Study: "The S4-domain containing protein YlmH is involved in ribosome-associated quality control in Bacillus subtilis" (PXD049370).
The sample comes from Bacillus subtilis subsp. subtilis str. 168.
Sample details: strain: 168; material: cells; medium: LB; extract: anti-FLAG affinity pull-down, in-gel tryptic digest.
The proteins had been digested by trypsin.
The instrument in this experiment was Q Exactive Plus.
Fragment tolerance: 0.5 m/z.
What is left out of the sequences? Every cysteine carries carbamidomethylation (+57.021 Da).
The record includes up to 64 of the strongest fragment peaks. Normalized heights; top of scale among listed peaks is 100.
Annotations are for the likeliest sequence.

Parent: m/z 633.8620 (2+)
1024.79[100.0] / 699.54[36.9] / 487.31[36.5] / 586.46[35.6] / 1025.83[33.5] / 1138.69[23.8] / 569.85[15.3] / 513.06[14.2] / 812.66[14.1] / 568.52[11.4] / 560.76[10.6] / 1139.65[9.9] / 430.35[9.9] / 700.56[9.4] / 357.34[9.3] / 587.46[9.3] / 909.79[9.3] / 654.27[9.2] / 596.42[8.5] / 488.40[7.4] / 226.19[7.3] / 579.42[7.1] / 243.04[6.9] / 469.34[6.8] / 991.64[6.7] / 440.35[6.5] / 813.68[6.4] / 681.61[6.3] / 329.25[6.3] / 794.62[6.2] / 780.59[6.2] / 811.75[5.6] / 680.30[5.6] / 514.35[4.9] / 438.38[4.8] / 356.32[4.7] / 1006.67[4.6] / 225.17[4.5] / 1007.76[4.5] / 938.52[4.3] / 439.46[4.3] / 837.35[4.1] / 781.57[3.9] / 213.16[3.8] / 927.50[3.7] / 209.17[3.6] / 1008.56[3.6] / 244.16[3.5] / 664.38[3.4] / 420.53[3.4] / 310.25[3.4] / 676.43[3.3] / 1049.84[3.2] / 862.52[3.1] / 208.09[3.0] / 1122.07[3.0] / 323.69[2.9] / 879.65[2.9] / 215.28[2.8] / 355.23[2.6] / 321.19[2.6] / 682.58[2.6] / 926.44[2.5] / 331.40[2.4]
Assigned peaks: 329.25 = y3 +PGR | 430.35 = y4 +T | 487.31 = y5 +G | 586.46 = y6 +V | 699.54 = y7 +I | 812.66 = y8 +I | 927.50 = y9 +N[+0.9840] | 1024.79 = y10 +P | 513.06 = y10++ | 1138.69 = y11 +N | 569.85 = y11++ | 568.52 = b5 | 780.59 = b7 +IV | 938.52 = b9 +GT | 469.34 = y5-H2O | 794.62 = y8-H2O | 1006.67 = y10-H2O | 225.17 = b2-H2O | 226.19 = b2-NH3 | 438.38 = b4-NH3 | 488.40 = y5 iso1 | 587.46 = y6 iso1 | 700.56 = y7 iso1 | 781.57 = b7 iso1 | 813.68 = y8 iso1 | 1025.83 = y10 iso1 | 1139.65 = y11 iso1
Suggested sequence: KNPN[+0.9840]IIVGTPGR (0.95)
Backbone bonds with an ion: 9 of 11; Measured neutral mass: 1265.709 Da